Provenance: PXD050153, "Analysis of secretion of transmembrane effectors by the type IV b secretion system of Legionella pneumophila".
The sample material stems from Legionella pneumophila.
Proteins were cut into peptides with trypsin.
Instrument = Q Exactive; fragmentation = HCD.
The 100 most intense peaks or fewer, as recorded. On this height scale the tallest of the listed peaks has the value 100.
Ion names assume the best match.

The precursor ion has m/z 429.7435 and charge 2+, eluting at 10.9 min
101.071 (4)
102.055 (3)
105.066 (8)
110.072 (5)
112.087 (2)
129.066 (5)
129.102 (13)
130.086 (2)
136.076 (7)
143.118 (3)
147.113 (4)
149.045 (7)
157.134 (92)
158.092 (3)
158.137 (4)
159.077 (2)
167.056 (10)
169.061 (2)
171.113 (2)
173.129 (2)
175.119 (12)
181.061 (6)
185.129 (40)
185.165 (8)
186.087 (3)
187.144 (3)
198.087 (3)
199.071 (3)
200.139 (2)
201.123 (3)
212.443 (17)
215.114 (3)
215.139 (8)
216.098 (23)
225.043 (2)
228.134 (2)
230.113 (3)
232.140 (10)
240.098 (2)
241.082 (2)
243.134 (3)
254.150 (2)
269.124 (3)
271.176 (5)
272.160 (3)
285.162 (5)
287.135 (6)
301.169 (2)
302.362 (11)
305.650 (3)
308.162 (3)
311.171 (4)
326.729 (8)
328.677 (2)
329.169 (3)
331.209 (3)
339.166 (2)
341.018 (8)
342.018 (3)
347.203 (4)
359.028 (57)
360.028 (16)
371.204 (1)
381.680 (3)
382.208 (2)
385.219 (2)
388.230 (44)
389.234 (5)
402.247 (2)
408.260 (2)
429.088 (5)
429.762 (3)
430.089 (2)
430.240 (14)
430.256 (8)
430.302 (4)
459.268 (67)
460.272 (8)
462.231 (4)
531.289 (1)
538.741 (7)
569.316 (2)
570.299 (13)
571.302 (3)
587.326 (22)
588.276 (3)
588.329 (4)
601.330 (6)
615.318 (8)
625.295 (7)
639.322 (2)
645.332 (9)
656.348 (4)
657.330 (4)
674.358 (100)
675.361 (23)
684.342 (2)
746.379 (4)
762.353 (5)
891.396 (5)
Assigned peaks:
m/z 175.119: y1
m/z 232.140: y2
m/z 331.209: y3
m/z 388.230: y4
m/z 459.268: y5
m/z 587.326: y6
m/z 674.358: y7
m/z 185.129: b2
m/z 272.160: b3
m/z 158.092: y1-NH3
m/z 215.114: y2-NH3
m/z 371.204: y4-NH3
m/z 570.299: y6-NH3
m/z 656.348: y7-H2O
m/z 657.330: y7-NH3
m/z 328.677: y7-H2O²⁺
m/z 329.169: y7-NH3²⁺
m/z 385.219: y8-H2O²⁺
m/z 254.150: b3-H2O
m/z 382.208: b4-H2O
m/z 157.134: a2
m/z 129.066: internal AG
m/z 173.129: internal LS-CO
m/z 198.087: internal SQ-H2O
m/z 201.123: internal LS
m/z 216.098: internal SQ
m/z 228.134: internal AGV
m/z 269.124: internal SQA-H2O
m/z 287.135: internal SQA
m/z 101.071: imm(Q)
m/z 112.087: imm(R-NH3)
m/z 158.137: a2 M+1
m/z 389.234: y4 M+1
m/z 460.272: y5 M+1
m/z 571.302: y6-NH3 M+1
m/z 588.329: y6 M+1
m/z 675.361: y7 M+1
Candidate: ALSQAGVGR
Reliability: confident, 99%
Lower-ranked matches: none
PTMs: none; Elemental formula: C35H63N13O12; Monoisotopic mass: 857.4719 Da; Intensity explained: 59%; Cleavages seen: 7 of 8; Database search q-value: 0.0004; Protein match: Uridylate kinase (pyrH, Q5ZUT0); Position in protein: 67-75